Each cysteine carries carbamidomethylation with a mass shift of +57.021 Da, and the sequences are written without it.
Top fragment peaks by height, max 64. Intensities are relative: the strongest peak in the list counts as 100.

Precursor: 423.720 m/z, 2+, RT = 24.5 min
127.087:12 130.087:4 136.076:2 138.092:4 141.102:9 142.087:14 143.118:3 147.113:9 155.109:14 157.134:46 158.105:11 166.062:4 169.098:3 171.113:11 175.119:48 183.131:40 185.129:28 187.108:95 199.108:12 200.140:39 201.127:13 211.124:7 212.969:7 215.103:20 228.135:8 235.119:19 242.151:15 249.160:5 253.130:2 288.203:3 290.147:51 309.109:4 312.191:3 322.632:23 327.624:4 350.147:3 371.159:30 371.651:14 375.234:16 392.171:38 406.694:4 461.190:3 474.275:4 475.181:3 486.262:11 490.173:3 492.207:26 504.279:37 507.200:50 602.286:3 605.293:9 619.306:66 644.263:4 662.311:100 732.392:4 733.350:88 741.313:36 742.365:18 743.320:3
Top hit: IAGLSDDR (confidence 0.99)
Elemental formula: C34H59N11O14
Theoretical neutral mass: 845.4243 Da
Share of listed intensity explained: 36%
Backbone bonds with an ion: 6 of 7
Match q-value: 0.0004
Protein match: Alanine--tRNA ligase (alaS, Q57CU0)
Position in protein: 143-150
Species: Brucella abortus
Order taken from the database: S5-D6
Matched peaks:
175.119,y_1
290.147,y_2
492.207,y_4
605.293,y_5
662.311,y_6
733.350,y_7
185.129,b_2
242.151,b_3
475.181,y_4-NH3
157.134,a_2

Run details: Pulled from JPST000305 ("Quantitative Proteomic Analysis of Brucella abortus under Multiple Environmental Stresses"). The sample under study is from Brucella abortus. Sample details: strain: 104-M; material: cells. Digestion of the proteins employed trypsin. Instrument: Q Exactive.